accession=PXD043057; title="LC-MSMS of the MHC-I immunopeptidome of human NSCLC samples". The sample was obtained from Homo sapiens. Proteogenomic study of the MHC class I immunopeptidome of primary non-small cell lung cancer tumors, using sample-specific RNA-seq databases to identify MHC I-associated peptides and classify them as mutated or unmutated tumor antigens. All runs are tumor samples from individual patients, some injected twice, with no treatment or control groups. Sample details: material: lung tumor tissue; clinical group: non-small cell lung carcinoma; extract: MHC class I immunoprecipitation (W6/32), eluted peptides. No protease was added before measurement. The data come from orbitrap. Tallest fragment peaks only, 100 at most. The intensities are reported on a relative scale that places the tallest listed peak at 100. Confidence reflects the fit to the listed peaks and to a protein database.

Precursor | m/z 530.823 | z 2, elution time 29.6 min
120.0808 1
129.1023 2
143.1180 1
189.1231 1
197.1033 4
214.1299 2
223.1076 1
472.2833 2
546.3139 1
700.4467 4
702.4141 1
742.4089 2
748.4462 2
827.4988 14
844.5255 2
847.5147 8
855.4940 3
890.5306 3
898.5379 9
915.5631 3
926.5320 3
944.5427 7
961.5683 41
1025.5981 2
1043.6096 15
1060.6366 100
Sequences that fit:
1) GRFGKRGLAV: 0.90
Chemical formula: C47H81N17O11; Matched intensity: 57%; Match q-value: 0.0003; Order taken from the database: G1-R2, G4-K5, G7-L8
Annotated peaks: 120.0808 -> imm. F, 189.1231 -> y_2, 197.1033 -> b_2-NH3, 214.1299 -> b_2, 472.2833 -> b_9++, 546.3139 -> b_5, 700.4467 -> y_7, 702.4141 -> b_6, 742.4089 -> b_7-NH3, 847.5147 -> y_8, 855.4940 -> b_8-NH3, 926.5320 -> b_9-NH3, 1060.6366 -> precursor